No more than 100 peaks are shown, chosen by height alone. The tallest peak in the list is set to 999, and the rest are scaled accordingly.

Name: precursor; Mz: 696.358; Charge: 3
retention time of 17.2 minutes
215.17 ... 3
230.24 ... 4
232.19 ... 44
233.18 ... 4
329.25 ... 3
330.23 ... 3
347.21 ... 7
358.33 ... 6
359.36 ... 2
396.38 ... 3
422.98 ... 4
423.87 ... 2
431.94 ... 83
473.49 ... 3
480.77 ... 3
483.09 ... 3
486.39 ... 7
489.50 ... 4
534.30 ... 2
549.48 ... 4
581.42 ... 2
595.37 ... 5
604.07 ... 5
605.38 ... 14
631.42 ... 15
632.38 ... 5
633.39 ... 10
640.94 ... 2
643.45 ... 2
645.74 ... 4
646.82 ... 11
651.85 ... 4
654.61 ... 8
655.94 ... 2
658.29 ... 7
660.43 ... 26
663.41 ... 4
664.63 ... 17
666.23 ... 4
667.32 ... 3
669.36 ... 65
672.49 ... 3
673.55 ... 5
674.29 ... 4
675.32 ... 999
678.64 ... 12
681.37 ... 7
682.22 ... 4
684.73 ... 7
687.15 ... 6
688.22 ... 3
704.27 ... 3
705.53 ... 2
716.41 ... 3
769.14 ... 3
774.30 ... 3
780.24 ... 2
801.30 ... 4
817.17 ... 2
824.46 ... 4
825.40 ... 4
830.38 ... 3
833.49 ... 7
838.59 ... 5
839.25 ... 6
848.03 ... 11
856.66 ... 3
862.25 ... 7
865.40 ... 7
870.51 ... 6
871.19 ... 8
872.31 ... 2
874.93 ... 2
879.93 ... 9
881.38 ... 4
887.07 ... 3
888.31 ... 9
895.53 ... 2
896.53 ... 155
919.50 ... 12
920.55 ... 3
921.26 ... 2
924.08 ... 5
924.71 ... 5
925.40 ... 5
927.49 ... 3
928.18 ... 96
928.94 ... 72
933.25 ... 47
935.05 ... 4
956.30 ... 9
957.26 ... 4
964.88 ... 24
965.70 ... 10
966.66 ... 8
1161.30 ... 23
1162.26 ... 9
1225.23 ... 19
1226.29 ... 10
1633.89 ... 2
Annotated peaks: 232.19 = y_2, 431.94 = y_6++, 928.18 = b_12++
Likeliest peptide: [TMT6plex]-QQFM[Oxidation]TTQDASK[TMT6plex]DGR
Reliability: low
Observed mass: 2086.052 Da

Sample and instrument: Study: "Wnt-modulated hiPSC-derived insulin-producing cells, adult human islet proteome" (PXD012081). The specimen is from Homo sapiens. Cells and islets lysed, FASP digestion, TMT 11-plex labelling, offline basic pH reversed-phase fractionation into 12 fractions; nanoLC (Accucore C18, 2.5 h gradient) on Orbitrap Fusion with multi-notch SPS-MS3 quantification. Sample details: run type: fraction series; material: hiPSC-derived pancreatic endocrine cells and adult pancreatic islets (mixed in TMT pool); extract: basic pH reversed-phase peptide fraction. Cleaved with trypsin. The measurements used Orbitrap Fusion as the mass spectrometer and CID for fragmentation. Fragment masses are of low resolution, good to about 0.5 m/z.